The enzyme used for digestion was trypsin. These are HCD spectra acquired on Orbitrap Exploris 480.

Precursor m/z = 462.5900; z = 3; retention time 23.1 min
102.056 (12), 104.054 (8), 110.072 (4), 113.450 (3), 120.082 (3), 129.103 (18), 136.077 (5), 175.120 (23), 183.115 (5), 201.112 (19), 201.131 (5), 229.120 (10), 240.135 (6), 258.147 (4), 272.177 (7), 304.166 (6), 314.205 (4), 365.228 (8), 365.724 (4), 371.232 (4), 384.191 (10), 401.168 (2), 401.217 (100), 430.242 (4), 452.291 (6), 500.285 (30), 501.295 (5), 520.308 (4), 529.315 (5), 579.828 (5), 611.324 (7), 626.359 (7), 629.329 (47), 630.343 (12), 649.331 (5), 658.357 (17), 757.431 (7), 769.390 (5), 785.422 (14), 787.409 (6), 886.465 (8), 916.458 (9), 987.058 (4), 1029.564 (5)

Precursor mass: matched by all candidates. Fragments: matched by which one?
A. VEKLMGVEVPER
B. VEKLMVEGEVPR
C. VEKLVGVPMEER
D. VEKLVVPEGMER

VEKLMGVEVPER, listed as A.

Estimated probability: 99%
Explained peaks: 102.06 E immonium; 104.05 M immonium; 175.12 y1; 201.11 y3^2; 229.12 b2; 240.14 int(EK-18); 258.15 int(EK); 304.17 y2; 371.23 int(EKL); 384.19 y3-17; 401.22 y3; 452.29 b4-18; 500.29 y4; 611.32 y5-18; 629.33 y5; 658.36 b6; 757.43 b7; 785.42 y7; 886.47 b8; 916.46 y8